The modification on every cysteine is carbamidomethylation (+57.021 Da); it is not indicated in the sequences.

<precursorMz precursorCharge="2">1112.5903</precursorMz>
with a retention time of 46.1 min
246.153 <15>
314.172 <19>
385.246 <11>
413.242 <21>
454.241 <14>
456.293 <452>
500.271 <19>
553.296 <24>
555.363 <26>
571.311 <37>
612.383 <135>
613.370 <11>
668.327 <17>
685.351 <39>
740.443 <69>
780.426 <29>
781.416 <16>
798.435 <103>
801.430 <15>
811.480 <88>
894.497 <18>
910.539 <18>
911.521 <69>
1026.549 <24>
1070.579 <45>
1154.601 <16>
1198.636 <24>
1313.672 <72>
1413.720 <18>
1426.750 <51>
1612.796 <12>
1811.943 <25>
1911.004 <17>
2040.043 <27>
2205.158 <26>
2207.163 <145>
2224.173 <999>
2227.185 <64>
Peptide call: LAEVSANIIDQCVAQGVPLAR (confidence 99%)
Elemental formula: C95H162N28O31S | Calculated monoisotopic mass: 2223.1682 Da | Precursor mass error: -0.9 ppm | Intensity explained: 90% | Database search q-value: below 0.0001 | Observed mass: 2223.166 Da
What each peak is:
m/z 246.153: y2
m/z 456.293: y4
m/z 555.363: y5
m/z 612.383: y6
m/z 740.443: y7
m/z 811.480: y8
m/z 910.539: y9
m/z 1070.579: y10
m/z 1198.636: y11
m/z 1313.672: y12
m/z 1426.750: y13
m/z 1811.943: y17
m/z 1911.004: y18
m/z 2040.043: y19
m/z 314.172: b3
m/z 413.242: b4
m/z 500.271: b5
m/z 571.311: b6
m/z 685.351: b7
m/z 798.435: b8
m/z 911.521: b9
m/z 1026.549: b10
m/z 1154.601: b11
m/z 1413.720: b13
m/z 1612.796: b15
m/z 553.296: b6-18
m/z 668.327: b7-17
m/z 780.426: b8-18
m/z 781.416: b8-17
m/z 894.497: b9-17
m/z 385.246: a4
m/z 2224.173: precursor

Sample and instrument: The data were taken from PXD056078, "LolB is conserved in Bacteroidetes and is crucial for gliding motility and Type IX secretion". Sample species: Flavobacterium johnsoniae. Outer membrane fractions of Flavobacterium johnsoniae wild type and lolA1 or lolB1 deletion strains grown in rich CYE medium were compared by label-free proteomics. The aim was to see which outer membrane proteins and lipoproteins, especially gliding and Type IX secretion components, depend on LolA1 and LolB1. Enzyme: trypsin. The mass spectrometer used for acquisition was timsTOF Pro.